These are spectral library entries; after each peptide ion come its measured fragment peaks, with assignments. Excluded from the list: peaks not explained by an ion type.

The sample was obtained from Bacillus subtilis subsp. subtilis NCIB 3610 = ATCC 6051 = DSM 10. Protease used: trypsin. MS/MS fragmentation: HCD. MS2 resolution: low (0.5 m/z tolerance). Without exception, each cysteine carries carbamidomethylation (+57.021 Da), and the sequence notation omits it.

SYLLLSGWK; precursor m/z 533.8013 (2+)
223.10	100	a2
251.11	43	b2
315.24	7	y2-H2O
364.24	21	b3
390.20	10	y3
459.25	18	b4-H2O or y4-H2O
477.17	23	y4 or b4
572.20	8	b5-H2O or y5-H2O
590.17	28	y5 or b5
703.27	33	y6
704.36	16	y6 isotope
816.43	55	y7
817.41	18	y7 isotope
Estimated probability: 0.99